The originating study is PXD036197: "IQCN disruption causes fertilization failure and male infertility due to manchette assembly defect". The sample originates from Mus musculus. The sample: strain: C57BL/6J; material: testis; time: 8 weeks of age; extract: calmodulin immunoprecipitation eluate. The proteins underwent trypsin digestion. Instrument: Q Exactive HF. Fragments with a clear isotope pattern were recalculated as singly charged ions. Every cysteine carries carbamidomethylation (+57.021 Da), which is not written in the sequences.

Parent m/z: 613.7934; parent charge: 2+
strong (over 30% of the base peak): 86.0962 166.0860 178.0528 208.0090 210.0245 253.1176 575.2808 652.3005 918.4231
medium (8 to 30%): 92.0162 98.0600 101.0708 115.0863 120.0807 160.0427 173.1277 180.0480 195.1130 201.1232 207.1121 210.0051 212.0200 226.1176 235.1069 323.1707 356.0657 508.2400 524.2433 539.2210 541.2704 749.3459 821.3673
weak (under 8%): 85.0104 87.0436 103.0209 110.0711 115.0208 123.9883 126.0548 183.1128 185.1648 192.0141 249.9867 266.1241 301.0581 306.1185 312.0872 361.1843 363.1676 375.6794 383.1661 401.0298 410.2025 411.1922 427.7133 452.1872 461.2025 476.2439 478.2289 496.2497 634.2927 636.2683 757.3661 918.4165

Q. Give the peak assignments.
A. y1 +F 166.0860, y2 +S 253.1176, y4 +PQ 478.2289, y5 +P 575.2808, b2 +IS 201.1232, b5 +EGH 524.2433, b6 +Q 652.3005, y2-H2O 235.1069, y3-H2O 363.1676, y4-NH3 461.2025, b2-H2O 183.1128, b6-H2O 634.2927, a2 173.1277, a5 496.2497, internal-QPP 323.1707, internal-PPQS 410.2025, internal-EGHQ 452.1872, Imm-L/I 86.0962, Imm-Q 101.0708, Imm-H 110.0711, Imm-F 120.0807

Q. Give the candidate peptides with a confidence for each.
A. ISEGHQPPQSF (near certain, 99%)

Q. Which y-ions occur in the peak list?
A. y1, y2, y4 and y5.